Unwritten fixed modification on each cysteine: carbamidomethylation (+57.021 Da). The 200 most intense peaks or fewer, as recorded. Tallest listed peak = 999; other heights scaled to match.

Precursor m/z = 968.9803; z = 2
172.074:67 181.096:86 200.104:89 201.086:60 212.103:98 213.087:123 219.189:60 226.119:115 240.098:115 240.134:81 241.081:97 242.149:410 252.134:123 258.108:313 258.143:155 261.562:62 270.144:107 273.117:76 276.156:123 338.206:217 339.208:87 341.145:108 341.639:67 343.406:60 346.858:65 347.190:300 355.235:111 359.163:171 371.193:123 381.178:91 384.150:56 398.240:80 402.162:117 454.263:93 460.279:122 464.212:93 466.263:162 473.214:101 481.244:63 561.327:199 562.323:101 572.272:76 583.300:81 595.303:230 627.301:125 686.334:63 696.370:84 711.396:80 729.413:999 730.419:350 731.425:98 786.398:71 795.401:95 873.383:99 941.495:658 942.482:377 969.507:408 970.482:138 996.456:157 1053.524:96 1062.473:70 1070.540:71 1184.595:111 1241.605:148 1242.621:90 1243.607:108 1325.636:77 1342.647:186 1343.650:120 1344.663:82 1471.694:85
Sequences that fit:
1. [Gln->pyro-Glu]-QILQETGNEPDPATLAEK: 0.99
PTMs: cyclisation to pyroglutamate on the N-terminus
Matched intensity: 66%
Bond coverage: 12 of 17
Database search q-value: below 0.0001
From protein: RNA polymerase sigma factor RpoD (rpoD1, Q1LK43)
Protein positions: 710-727
Assignments:
y7	729.413
y9	941.495
internal-LQ	242.149
y7 M+1	730.419
internal-QE	258.108
y3	347.190
b5	595.303
b3	338.206
y5	561.327
y13	1342.647
b4	466.263
b9	996.456
y2-H2O	258.143
y12	1241.605
internal-PD	213.087
internal-PAT-H2O	252.134
y2	276.156
internal-LQE	371.193
y4	460.279
y13 M+1	1343.650
internal-ETGN	402.162
internal-QE-H2O	240.098
internal-ILQ	355.235
y11	1184.595
internal-NEP	341.145
internal-PAT	270.144
y7 M+2	731.425
y10-NH3	1053.524
internal-PATLA	454.263
internal-PDPA	381.178
b3 M+1	339.208
y14	1471.694
b6	696.370
y13 M+2	1344.663
y7-H2O	711.396
y13-NH3	1325.636
y10	1070.540
internal-AE	201.086

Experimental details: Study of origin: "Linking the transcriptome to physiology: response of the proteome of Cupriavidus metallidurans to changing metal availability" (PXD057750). Species: Cupriavidus metallidurans CH34. The sample: medium: Tris-buffered mineral salt medium with sodium gluconate. Digestion: trypsin. The spectra come from Orbitrap Exploris 480, and fragmentation was by HCD.